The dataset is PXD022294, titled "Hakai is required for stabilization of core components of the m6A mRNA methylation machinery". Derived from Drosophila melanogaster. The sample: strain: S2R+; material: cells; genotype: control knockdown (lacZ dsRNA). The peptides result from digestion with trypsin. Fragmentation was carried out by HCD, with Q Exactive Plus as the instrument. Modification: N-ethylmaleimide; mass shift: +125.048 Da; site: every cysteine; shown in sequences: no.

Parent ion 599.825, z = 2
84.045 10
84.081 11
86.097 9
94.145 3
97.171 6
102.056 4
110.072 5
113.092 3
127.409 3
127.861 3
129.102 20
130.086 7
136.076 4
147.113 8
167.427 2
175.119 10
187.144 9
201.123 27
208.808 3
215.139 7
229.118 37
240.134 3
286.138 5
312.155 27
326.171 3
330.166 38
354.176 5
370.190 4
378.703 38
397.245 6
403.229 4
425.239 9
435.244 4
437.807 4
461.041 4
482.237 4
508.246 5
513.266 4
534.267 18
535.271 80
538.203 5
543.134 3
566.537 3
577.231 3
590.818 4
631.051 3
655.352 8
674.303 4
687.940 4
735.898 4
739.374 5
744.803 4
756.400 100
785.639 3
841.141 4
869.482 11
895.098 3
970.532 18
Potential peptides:
* VETLPQQQQK, probability 99%
PTMs: none | Elemental formula: C51H87N15O18 | Theoretical neutral mass: 1197.6354 Da | Cleavages seen: 5 of 9 | Taxon: Drosophila melanogaster | Precursor neutral mass: 1197.635 Da
Fragment assignments: 84.045: immonium E-H2O | 84.081: immonium K-NH3 | 86.097: immonium L/I | 102.056: immonium E | 129.102: y1-H2O+ | 130.086: y1-NH3+ | 147.113: y1+ | 187.144: internal TL-CO | 201.123: a2+ | 215.139: internal TL | 229.118: b2+ | 312.155: b3-H2O+ | 330.166: b3+ | 354.176: internal PQQ | 370.190: y6-NH3++ | 378.703: y6++ | 403.229: y3+ | 425.239: b4-H2O+ | 435.244: y7++ | 482.237: internal PQQQ | 590.818: prec-H2O++ | 739.374: y6-NH3+ | 756.400: y6+ | 869.482: y7+ | 970.532: y8+